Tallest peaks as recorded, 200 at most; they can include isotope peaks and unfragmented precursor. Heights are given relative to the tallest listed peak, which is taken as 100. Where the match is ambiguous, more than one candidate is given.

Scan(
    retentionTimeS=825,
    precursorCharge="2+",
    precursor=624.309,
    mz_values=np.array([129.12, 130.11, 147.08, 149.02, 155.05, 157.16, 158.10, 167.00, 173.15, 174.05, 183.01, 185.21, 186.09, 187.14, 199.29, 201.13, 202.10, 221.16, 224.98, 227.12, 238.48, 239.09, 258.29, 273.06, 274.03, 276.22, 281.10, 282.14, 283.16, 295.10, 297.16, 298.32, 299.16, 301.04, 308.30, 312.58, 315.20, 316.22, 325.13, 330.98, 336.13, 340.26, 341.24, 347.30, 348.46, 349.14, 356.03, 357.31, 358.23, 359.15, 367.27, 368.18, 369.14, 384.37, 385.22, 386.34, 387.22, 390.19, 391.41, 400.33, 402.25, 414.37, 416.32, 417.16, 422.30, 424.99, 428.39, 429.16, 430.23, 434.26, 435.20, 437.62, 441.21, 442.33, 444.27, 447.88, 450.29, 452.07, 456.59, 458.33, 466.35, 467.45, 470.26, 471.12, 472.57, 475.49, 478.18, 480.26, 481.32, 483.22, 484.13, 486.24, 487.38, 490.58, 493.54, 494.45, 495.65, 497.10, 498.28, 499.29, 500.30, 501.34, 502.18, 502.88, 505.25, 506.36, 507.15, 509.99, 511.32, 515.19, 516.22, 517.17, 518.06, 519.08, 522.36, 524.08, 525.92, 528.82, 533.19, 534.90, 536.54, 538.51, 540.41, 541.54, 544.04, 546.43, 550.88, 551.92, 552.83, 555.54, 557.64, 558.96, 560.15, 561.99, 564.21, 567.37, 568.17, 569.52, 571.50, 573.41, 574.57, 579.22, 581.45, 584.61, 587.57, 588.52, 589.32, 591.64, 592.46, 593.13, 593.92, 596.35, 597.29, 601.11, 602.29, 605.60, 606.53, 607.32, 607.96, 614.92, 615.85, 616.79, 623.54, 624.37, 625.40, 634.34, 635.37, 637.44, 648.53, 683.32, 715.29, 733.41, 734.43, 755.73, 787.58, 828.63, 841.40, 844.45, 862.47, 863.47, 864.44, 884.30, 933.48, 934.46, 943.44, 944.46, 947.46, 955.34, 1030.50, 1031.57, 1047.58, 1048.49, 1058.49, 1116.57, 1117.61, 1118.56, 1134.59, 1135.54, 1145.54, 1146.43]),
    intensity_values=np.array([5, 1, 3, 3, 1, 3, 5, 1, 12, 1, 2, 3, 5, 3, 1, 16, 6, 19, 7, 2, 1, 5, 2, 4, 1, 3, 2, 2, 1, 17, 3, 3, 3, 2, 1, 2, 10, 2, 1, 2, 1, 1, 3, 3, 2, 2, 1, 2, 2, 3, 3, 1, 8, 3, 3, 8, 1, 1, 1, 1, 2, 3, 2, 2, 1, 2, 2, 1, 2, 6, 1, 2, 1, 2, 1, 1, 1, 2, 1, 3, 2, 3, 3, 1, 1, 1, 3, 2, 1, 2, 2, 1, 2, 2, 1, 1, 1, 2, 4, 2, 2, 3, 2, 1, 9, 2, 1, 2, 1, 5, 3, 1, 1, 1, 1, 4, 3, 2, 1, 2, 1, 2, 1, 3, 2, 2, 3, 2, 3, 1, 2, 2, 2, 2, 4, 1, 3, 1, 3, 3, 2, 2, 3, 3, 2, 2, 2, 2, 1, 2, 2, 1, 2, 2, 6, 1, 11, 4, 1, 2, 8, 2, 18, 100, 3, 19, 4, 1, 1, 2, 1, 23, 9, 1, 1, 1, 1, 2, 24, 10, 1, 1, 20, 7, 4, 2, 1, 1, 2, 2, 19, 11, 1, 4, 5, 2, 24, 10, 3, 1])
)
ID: ISNAEVEASAEK (0.99)
Mods: none; Formula: C51H86N14O22; Explained intensity: 38%; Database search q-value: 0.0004; Organism: Methanothrix soehngenii
Peak assignments:
129.12: y1-18
147.08: y1
173.15: a2
201.13: b2
276.22: y2
297.16: b3-18
315.20: b3
347.30: y3
358.23: a4
367.27: y7^2+
369.14: b4-17
386.34: b4
387.22: b4 M+1
434.26: y4
435.20: y4 M+1
467.45: y9^2+
498.28: b5-17
505.25: y5
506.36: y5 M+1
515.19: b5
596.35: b6-18
597.29: b6-17
634.34: y6
635.37: y6 M+1
733.41: y7
734.43: y7 M+1
844.45: y8-18
862.47: y8
863.47: y8 M+1
933.48: y9
934.46: y9 M+1
1030.50: y10-17
1031.57: y10-17 M+1
1047.58: y10
1048.49: y10 M+1
1116.57: y11-18
1134.59: y11
1135.54: y11 M+1

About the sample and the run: Sample conditions: organism: Ruminiclostridium cellulolyticum + Desulfovibrio vulgaris + Methanospirillum hungatei + Methanosaeta concilii; strain: H10 + Hildenborough + JF-1 + GP6; material: cells (quad-culture cell pellet); medium: modified VM medium with 10 g/L cellulose. Protease for the digest: trypsin. Run on LTQ Orbitrap Elite, fragmented with HCD. MS2 resolution: low (0.5 m/z tolerance).